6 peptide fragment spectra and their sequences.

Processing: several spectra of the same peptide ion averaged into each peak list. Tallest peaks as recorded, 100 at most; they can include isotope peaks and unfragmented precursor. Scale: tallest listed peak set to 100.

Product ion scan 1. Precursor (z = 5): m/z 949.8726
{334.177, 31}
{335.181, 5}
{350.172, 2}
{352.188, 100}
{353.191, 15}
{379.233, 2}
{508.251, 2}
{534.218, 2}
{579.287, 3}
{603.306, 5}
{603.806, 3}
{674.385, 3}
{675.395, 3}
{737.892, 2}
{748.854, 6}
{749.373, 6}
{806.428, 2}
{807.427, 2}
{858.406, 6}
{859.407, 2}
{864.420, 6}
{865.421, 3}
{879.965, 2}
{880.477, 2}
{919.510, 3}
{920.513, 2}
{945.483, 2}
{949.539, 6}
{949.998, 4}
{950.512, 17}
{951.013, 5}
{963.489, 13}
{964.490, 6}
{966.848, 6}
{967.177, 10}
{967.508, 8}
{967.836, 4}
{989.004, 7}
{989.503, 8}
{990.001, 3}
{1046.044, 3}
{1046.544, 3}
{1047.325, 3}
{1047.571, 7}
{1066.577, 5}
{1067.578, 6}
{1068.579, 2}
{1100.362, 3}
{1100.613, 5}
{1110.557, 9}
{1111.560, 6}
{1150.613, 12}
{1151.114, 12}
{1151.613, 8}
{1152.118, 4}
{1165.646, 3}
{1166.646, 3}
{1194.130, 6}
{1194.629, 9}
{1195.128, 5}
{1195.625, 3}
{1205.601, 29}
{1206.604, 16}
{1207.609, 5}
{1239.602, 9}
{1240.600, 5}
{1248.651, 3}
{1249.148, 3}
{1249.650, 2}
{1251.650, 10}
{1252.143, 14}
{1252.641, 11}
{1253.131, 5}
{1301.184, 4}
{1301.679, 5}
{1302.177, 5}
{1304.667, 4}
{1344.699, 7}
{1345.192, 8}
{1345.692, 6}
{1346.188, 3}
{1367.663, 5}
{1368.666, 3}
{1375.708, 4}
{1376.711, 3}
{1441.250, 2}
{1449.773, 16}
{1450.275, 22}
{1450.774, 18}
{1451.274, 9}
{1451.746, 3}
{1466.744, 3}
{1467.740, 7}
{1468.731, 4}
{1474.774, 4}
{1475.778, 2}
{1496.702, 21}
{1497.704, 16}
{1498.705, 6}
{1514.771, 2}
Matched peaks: [(508.251, "b5"), (534.218, "FEQE internal"), (579.287, "b6"), (748.854, "b14++"), (864.420, "b9"), (865.421, "b9 iso1"), (945.483, "b10-H2O"), (963.489, "b10"), (964.490, "b10 iso1"), (1110.557, "b11"), (1111.560, "b11 iso1"), (1239.602, "b12"), (1240.600, "b12 iso1"), (1367.663, "b13"), (1368.666, "b13 iso1"), (1467.740, "y28-H2O++"), (1496.702, "b14"), (1497.704, "b14 iso1"), (1498.705, "b14 iso2")]
Potential peptides:
1. GEIHAAGLDVFEQEPLSVDSPLLSMANVVAVPHIGSATHETRYGM (90%)
Chemical formula: C208H326N56O67S2; Bonds covered: 8 of 44; From protein: Glyoxylate/hydroxypyruvate reductase B (ghrB, P37666)

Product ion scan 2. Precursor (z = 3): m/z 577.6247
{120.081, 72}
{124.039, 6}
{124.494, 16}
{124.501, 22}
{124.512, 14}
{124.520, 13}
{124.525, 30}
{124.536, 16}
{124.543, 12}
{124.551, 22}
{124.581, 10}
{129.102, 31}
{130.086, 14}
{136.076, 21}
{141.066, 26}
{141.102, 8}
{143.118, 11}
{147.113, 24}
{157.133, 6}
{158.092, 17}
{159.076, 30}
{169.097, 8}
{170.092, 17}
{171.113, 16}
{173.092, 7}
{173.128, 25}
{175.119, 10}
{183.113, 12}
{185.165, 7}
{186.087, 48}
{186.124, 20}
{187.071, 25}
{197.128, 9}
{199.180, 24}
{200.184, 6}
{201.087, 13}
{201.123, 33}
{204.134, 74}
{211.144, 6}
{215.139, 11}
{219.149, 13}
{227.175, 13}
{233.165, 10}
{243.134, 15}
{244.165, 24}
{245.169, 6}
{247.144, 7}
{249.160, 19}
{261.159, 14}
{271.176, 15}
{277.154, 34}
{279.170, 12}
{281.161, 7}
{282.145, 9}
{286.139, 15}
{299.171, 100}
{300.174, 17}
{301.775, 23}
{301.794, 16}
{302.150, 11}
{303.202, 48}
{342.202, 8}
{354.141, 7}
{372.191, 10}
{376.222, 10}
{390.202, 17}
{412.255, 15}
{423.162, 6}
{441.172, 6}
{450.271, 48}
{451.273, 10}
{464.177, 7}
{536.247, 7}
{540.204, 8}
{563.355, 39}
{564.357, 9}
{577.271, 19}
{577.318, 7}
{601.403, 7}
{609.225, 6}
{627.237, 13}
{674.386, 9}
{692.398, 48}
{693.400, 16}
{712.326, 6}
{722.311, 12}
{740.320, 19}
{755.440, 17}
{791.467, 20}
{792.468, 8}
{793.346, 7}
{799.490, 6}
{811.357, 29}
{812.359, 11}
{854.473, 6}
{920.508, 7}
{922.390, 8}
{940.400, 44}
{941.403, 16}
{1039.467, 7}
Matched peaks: [(120.081, "imm(F)"), (129.102, "y1-H2O"), (130.086, "y1-NH3"), (147.113, "y1"), (159.076, "a2"), (186.124, "y2-H2O"), (187.071, "b2"), (204.134, "y2"), (303.202, "y3"), (342.202, "VEI internal"), (354.141, "ESH internal"), (372.191, "EIF-H2O internal"), (390.202, "EIF internal"), (441.172, "ESHS internal"), (450.271, "y4"), (451.273, "y4 iso1"), (540.204, "b5"), (563.355, "y5"), (564.357, "y5 iso1"), (609.225, "b6-H2O"), (627.237, "b6"), (674.386, "y6-H2O"), (692.398, "y6"), (693.400, "y6 iso1"), (712.326, "a7"), (722.311, "b7-H2O"), (740.320, "b7"), (791.467, "y7"), (792.468, "y7 iso1"), (793.346, "b8-H2O"), (811.357, "b8"), (812.359, "b8 iso1"), (920.508, "y8"), (922.390, "b9-H2O"), (940.400, "b9"), (941.403, "b9 iso1"), (1039.467, "b10")]
Potential peptides:
1. GEESHSLAEVEIFVGK (99%)
Chemical formula: C76H119N19O27; Bonds covered: 12 of 15; From protein: Ribonuclease G (rng, P0A9J0)

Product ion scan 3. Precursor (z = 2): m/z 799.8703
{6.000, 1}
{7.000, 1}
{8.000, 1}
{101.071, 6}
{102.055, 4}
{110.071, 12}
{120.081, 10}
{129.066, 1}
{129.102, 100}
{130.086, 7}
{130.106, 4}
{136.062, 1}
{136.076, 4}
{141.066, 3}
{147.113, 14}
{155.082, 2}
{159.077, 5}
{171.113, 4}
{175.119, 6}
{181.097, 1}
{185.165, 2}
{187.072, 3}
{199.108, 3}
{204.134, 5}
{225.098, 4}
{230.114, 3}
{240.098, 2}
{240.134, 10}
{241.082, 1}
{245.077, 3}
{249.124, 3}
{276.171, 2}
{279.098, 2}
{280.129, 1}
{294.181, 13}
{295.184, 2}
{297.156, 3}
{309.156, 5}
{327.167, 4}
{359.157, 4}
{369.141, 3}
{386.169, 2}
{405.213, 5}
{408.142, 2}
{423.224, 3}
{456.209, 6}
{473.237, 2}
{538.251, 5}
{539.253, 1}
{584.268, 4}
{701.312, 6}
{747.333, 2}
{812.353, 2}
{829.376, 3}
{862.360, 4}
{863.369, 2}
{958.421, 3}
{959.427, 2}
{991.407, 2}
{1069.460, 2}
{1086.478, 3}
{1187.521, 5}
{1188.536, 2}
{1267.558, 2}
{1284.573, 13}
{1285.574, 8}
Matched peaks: [(101.071, "imm(Q)"), (102.055, "imm(E)"), (120.081, "imm(F)"), (129.102, "y1-H2O"), (130.086, "y1-NH3"), (130.106, "y1-H2O iso1"), (136.076, "imm(Y)"), (147.113, "y1"), (159.077, "a2"), (187.072, "b2"), (276.171, "y2-H2O"), (294.181, "y2"), (295.184, "y2 iso1"), (297.156, "b3-H2O"), (309.156, "PTQ-H2O internal"), (327.167, "PTQ internal"), (359.157, "TQE internal"), (386.169, "QEQ internal"), (405.213, "y3-H2O"), (408.142, "YDE internal"), (423.224, "y3"), (456.209, "PTQE internal"), (538.251, "y4"), (539.253, "y4 iso1"), (584.268, "PTQEQ internal"), (701.312, "y5"), (747.333, "PTQEQY internal"), (812.353, "y6-NH3"), (829.376, "y6"), (958.421, "y7"), (959.427, "y7 iso1"), (1086.478, "y8"), (1187.521, "y9"), (1188.536, "y9 iso1"), (1267.558, "y10-NH3"), (1284.573, "y10"), (1285.574, "y10 iso1")]
Potential peptides:
1. GEKPTQEQYDEFK (99%)
Chemical formula: C70H103N17O26; Bonds covered: 11 of 12; From protein: Citrate synthase (gltA, P0ABH7)

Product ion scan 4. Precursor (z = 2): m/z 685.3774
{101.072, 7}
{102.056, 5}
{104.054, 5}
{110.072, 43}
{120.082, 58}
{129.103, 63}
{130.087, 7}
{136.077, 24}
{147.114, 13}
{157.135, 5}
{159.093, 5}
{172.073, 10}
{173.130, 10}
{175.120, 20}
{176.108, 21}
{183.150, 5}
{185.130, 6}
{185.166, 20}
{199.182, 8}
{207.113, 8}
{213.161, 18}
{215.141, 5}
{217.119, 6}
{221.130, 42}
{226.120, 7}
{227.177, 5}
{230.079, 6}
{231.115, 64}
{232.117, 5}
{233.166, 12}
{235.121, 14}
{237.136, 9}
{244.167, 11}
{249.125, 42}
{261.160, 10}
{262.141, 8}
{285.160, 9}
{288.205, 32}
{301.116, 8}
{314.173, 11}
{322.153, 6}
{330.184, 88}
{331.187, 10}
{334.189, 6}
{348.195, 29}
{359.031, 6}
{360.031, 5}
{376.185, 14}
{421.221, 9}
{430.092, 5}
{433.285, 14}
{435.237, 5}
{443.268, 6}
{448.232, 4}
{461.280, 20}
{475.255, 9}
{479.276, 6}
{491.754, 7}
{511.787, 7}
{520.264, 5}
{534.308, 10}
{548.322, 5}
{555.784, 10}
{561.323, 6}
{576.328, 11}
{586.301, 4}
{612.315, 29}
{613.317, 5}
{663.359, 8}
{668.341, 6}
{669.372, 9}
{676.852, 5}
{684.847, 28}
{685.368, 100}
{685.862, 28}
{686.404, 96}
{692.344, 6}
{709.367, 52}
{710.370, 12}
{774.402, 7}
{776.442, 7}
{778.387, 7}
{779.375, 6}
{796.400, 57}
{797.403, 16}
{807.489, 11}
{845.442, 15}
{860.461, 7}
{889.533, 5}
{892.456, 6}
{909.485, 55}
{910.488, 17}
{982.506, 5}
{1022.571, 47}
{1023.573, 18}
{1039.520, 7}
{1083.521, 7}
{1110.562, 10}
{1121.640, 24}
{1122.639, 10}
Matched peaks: [(110.072, "imm(H)"), (120.082, "imm(F)"), (185.166, "VL-CO internal"), (199.182, "LI-CO internal"), (213.161, "VL internal"), (221.130, "a2"), (227.177, "LI internal"), (231.115, "b2-H2O"), (232.117, "b2-H2O iso1"), (235.121, "PH internal"), (237.136, "HV internal"), (249.125, "b2"), (262.141, "y2"), (322.153, "SPH internal"), (330.184, "b3-H2O"), (331.187, "b3-H2O iso1"), (334.189, "PHV internal"), (348.195, "b3"), (376.185, "y3"), (421.221, "SPHV internal"), (433.285, "a4"), (435.237, "ISPH internal"), (443.268, "b4-H2O"), (448.232, "PHVN internal"), (461.280, "b4"), (475.255, "y4"), (479.276, "HVNK internal"), (511.787, "y9++"), (561.323, "y10++"), (576.328, "PHVNK internal"), (612.315, "y5"), (613.317, "y5 iso1"), (692.344, "y6-NH3"), (709.367, "y6"), (710.370, "y6 iso1"), (778.387, "y7-H2O"), (779.375, "y7-NH3"), (796.400, "y7"), (797.403, "y7 iso1"), (892.456, "y8-NH3"), (909.485, "y8"), (910.488, "y8 iso1"), (1022.571, "y9"), (1023.573, "y9 iso1"), (1121.640, "y10"), (1122.639, "y10 iso1")]
Potential peptides:
1. FTVLISPHVNKD (99%)
Chemical formula: C63H100N16O18; Bonds covered: 9 of 11; From protein: Small ribosomal subunit protein uS10 (rpsJ, P0A7R5)

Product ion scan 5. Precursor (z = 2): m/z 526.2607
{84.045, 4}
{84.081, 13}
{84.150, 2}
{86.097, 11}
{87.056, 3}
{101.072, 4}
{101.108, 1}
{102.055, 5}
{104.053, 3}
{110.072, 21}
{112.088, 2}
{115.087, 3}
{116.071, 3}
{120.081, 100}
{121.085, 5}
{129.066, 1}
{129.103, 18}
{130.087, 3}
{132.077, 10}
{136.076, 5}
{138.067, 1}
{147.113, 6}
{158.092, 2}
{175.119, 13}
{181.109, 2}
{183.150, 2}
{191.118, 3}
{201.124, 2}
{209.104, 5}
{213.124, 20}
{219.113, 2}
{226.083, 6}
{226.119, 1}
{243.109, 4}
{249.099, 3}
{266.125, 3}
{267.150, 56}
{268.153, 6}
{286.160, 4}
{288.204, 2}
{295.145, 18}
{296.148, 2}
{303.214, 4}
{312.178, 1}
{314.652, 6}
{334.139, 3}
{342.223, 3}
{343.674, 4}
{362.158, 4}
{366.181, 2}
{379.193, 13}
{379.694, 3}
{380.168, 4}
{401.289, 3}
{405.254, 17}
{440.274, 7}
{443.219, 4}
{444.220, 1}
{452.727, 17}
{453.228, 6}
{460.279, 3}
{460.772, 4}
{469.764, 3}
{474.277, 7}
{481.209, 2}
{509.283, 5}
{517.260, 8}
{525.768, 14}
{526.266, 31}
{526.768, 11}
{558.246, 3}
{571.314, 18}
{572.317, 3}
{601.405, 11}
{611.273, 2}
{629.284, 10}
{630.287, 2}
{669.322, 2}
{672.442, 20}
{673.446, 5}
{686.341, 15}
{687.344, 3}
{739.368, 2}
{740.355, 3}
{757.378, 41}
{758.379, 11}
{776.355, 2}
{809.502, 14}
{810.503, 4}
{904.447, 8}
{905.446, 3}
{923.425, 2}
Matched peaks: [(84.081, "imm(K-NH3)"), (101.108, "imm(K)"), (104.053, "imm(M)"), (110.072, "imm(H)"), (112.088, "imm(R-NH3)"), (120.081, "imm(F)"), (121.085, "imm(F) iso1"), (129.103, "y1-H2O"), (130.087, "y1-NH3"), (147.113, "y1"), (191.118, "FA-CO internal"), (219.113, "FA internal"), (267.150, "a2"), (268.153, "a2 iso1"), (286.160, "y4++"), (295.145, "b2"), (296.148, "b2 iso1"), (303.214, "y2"), (334.139, "FAD internal"), (343.674, "y5++"), (366.181, "b3"), (379.193, "y6++"), (379.694, "y6++ iso1"), (440.274, "y3"), (452.727, "y7++"), (453.228, "y7++ iso1"), (481.209, "b4"), (517.260, "prec-H2O++"), (526.266, "prec++"), (526.768, "prec++ iso1"), (571.314, "y4"), (572.317, "y4 iso1"), (686.341, "y5"), (687.344, "y5 iso1"), (739.368, "y6-H2O"), (740.355, "y6-NH3"), (757.378, "y6"), (758.379, "y6 iso1"), (904.447, "y7"), (905.446, "y7 iso1")]
Potential peptides:
1. FFADMHRK (99%)
Chemical formula: C48H70N14O11S; Bonds covered: 7 of 7; From protein: Oxygen-insensitive NAD(P)H nitroreductase (nfsB, P38489)

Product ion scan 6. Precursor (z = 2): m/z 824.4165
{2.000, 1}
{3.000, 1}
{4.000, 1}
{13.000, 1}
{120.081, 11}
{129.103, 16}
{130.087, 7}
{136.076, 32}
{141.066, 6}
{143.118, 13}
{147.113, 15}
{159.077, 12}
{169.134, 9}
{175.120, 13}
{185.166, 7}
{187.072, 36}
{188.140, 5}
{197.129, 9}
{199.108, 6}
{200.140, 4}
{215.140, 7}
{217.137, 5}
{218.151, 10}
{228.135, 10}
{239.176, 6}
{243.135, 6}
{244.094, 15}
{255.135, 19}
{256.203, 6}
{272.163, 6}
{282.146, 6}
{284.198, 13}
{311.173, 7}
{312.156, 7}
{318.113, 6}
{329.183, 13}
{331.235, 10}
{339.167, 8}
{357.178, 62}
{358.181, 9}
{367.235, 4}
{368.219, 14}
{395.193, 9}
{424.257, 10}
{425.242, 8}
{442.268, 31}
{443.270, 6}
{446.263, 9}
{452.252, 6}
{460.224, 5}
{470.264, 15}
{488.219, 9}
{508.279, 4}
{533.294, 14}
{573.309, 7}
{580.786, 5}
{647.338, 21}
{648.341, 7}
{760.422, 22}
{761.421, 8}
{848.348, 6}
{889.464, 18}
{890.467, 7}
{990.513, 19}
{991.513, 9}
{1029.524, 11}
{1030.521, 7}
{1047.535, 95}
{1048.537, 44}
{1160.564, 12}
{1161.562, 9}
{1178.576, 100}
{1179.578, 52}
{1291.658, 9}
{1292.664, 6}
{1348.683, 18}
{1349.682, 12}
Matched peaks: [(129.103, "y1-H2O"), (130.087, "y1-NH3"), (147.113, "y1"), (159.077, "a2"), (187.072, "b2"), (200.140, "y2-H2O"), (215.140, "EL-CO internal"), (218.151, "y2"), (228.135, "LN internal"), (243.135, "EL internal"), (272.163, "a3"), (282.146, "b3-H2O"), (284.198, "LGI internal"), (329.183, "a4"), (331.235, "y3"), (339.167, "b4-H2O"), (357.178, "b4"), (358.181, "b4 iso1"), (442.268, "a5"), (443.270, "a5 iso1"), (446.263, "y4"), (452.252, "b5-H2O"), (470.264, "b5"), (533.294, "y5"), (580.786, "y11-H2O++"), (647.338, "y6"), (648.341, "y6 iso1"), (760.422, "y7"), (761.421, "y7 iso1"), (889.464, "y8"), (890.467, "y8 iso1"), (990.513, "y9"), (991.513, "y9 iso1"), (1029.524, "y10-H2O"), (1030.521, "y10-H2O iso1"), (1047.535, "y10"), (1048.537, "y10 iso1"), (1160.564, "y11-H2O"), (1161.562, "y11-H2O iso1"), (1178.576, "y11"), (1179.578, "y11 iso1"), (1291.658, "y12"), (1292.664, "y12 iso1"), (1348.683, "y13"), (1349.682, "y13 iso1")]
Potential peptides:
1. GELGIMGTELNSDLAK (99%)
Chemical formula: C69H118N18O26S; Bonds covered: 14 of 15

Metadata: Origin (species): Escherichia coli. Precursor fragmentation: HCD.